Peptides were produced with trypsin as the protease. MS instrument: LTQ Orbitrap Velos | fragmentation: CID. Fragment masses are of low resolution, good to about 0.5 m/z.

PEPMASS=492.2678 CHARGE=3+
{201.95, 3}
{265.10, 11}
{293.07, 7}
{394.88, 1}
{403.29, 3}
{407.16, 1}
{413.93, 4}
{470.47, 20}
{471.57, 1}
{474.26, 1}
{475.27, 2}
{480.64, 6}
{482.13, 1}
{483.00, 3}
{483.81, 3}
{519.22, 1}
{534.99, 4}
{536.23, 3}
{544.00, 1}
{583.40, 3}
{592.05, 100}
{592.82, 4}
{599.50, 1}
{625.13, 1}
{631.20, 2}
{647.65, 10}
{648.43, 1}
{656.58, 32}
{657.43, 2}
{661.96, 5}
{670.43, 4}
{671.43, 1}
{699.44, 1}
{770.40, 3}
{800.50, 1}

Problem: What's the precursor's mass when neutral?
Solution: 1473.782 Da, found by subtracting 1.00728 from the m/z and multiplying the difference by 3.

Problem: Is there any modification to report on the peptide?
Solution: No modifications to list.

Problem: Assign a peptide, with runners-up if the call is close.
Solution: YENEIRPALIEK
Confidence in the match: 99%

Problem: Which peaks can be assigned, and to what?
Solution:
670.43 y(6)
413.93 y(7)++
470.47 y(8)++
592.05 y(10)++
656.58 y(11)++
293.07 b(2)
403.29 b(6)++
647.65 y(11)-H2O++
265.10 a(2)
671.43 y(6) isotope

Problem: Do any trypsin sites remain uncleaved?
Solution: Count: 0.

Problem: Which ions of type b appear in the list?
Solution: b2 and b6.

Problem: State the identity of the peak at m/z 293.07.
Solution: Ion b(2) is the peak at m/z 293.07: the first 2 residues (YE), charge 1+.

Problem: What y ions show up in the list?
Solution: y6, y7, y8, y10 and y11.